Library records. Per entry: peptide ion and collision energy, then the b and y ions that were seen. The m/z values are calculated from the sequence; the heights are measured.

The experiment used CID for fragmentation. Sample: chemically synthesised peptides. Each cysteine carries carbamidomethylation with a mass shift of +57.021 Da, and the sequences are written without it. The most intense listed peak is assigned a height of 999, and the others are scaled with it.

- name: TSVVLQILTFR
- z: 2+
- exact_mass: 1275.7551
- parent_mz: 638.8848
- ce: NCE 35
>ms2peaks
288.155[40] b3 / 322.187[150] y2 / 387.224[90] b4 / 423.235[999] y3 / 495.311[20] y8++
500.308[80] b5 / 536.319[270] y4 / 544.845[120] y9++ / 588.361[100] y10++ / 628.366[50] b6
649.403[170] y5 / 741.451[150] b7 / 777.462[280] y6 / 854.535[370] b8 / 890.546[260] y7
955.582[80] b9 / 989.614[140] y8 / 1088.683[50] y9 / 1102.651[10] b10
END

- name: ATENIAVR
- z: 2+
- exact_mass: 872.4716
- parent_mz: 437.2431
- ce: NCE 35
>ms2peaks
173.092[240] b2 / 175.119[280] y1 / 274.187[300] y2 / 302.135[50] b3 / 345.224[999] y3
351.201[150] y6++ / 401.725[250] y7++ / 416.178[160] b4 / 458.309[170] y4 / 529.262[360] b5
572.352[400] y5 / 600.299[110] b6 / 699.367[140] b7 / 701.394[749] y6 / 802.442[10] y7
END

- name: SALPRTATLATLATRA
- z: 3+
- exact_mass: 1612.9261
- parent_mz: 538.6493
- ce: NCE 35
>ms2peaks
246.156[67] y2 / 272.160[67] b3 / 316.690[67] y6++ / 347.204[266] y3 / 399.727[133] b8++
418.241[766] y4 / 456.269[166] b9++ / 459.274[67] y9++ / 491.788[333] b10++ / 494.793[533] y10++
525.314[133] b5 / 531.325[133] y5 / 542.311[33] b11++ / 598.854[366] b12++ / 623.367[133] y12++
626.362[67] b6 / 632.373[300] y6 / 634.372[366] b13++ / 671.894[67] y13++ / 684.896[433] b14++
697.399[67] b7 / 703.410[67] y7 / 728.436[100] y14++ / 762.946[999] b15++ / 763.954[599] y15++
798.447[100] b8 / 911.531[67] b9
END

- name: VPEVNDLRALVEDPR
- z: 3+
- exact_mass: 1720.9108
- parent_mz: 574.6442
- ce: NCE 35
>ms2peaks
272.172[260] y2 / 534.812[50] y9++ / 554.311[10] b10++ / 603.846[30] b11++ / 654.309[30] b6
668.367[10] b12++ / 725.880[999] b13++ / 763.402[20] y13++
END

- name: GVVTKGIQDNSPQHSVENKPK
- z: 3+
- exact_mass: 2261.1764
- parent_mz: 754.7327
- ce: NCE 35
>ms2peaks
244.166[50] y2 / 256.166[20] b3 / 357.213[60] b4 / 357.711[20] y6++ / 372.261[20] y3
449.753[20] b9++ / 469.756[40] y8++ / 485.308[30] b5 / 486.303[60] y4 / 533.786[10] y9++
542.330[40] b6 / 550.291[20] b11++ / 582.312[200] y10++ / 615.346[40] y5 / 625.828[40] y11++
655.414[60] b7 / 662.846[10] b13++ / 682.849[270] y12++ / 714.414[50] y6 / 731.376[100] b14++
740.363[70] y13++ / 774.892[20] b15++ / 783.472[30] b8 / 801.446[80] y7 / 804.392[70] y14++
824.426[30] b16++ / 860.934[100] y15++ / 889.445[999] y16++ / 898.499[130] b9 / 938.505[70] y8
945.969[50] b18++ / 953.492[80] y17++ / 1004.016[250] y18++ / 1010.016[270] b19++ / 1012.542[20] b10
1053.551[90] y19++ / 1099.574[50] b11 / 1163.617[50] y10 / 1250.649[10] y11 / 1324.686[20] b13
1364.692[10] y12
END